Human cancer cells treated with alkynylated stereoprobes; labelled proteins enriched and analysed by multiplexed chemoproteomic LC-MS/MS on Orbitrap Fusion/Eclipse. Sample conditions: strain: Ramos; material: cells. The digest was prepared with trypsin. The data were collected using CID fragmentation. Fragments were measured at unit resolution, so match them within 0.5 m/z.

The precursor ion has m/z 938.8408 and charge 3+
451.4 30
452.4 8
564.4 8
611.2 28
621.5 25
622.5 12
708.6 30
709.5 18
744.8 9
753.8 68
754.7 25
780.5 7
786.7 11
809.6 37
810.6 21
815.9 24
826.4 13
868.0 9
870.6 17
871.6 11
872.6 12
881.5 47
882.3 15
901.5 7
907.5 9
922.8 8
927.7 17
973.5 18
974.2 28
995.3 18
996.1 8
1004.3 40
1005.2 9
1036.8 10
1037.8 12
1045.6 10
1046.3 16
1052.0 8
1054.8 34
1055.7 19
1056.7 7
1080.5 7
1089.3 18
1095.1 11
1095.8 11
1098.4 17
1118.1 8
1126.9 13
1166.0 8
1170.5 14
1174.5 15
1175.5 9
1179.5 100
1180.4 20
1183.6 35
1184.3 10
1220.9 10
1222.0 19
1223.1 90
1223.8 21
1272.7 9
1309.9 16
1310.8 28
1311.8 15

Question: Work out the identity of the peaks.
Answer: y1+ +K(+304.21) at 451.4; y2+ +L at 564.4; y3+ +G at 621.5; y4+ +S at 708.6; y5+ +T at 809.6; y6+ +L at 922.8; y7+ +N at 1036.8; y9+ +PS at 1220.9; y9++ at 611.2; y15++ at 881.5; b9+ at 870.6; b14+ at 1309.9; y20+++ or y12++ at 753.8; y1+ 13C at 452.4; y3+ 13C at 622.5; y4+ 13C at 709.5; y5+ 13C at 810.6; b9+ 13C at 871.6

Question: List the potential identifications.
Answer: NTGVSPASRPSPGTPTSPSNLTSGLK(+304.21) [99%]

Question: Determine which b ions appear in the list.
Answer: b9 and b14.

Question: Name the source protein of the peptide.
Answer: Regulation of nuclear pre-mRNA domain-containing protein 2 (RPRD2, Q5VT52), residues 469 to 494.

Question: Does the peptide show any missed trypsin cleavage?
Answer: Count: 0.

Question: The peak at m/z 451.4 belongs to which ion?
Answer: At m/z 451.4 the ion is y1+, which denotes the last residue (K), charge 1+.